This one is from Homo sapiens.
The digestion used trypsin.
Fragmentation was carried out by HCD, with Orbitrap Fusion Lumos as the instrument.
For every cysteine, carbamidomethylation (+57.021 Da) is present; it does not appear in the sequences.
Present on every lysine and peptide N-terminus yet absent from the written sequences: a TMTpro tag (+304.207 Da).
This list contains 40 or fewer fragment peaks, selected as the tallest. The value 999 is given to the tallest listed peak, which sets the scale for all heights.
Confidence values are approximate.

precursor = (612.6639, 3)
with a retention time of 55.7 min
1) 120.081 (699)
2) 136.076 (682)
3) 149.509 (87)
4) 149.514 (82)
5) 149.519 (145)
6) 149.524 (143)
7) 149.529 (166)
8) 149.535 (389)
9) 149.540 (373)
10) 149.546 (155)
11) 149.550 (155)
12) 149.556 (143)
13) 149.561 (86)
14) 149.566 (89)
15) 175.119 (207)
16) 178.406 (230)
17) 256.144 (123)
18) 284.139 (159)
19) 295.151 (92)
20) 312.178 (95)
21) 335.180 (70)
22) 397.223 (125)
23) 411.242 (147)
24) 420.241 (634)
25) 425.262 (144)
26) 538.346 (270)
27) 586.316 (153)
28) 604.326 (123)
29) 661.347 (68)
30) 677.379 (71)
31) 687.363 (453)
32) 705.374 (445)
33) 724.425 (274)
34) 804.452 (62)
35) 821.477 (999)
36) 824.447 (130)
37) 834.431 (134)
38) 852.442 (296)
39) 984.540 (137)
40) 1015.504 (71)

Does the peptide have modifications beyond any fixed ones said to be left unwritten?
Nope.

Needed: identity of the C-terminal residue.
Arginine [R].

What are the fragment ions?
y1 +R: 175.119
y2 +H: 312.178
y3 +I: 425.262
y4 +L: 538.346
y5 +W: 724.425
y6 +P: 821.477
y6^2: 411.242
y7 +Y: 984.540
b1 +D: 420.241
b3 +PS: 604.326
b4 +T: 705.374
b5 +F: 852.442
b6 +Y: 1015.504
y2-NH3: 295.151
y6-NH3: 804.452
b3-H2O: 586.316
b4-H2O: 687.363
b5-H2O: 834.431
a4: 677.379
a5: 824.447
int PW-CO: 256.144
int PW: 284.139
int PWL: 397.223
imm F: 120.081
imm Y: 136.076

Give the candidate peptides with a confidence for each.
{"DPSTFYPWLIHR": "very strong"}

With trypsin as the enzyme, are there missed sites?
No site was missed.

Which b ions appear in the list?
b1, b3, b4, b5 and b6.

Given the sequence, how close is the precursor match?
The mass error is +0.4 ppm, as the calculated m/z is 612.6636.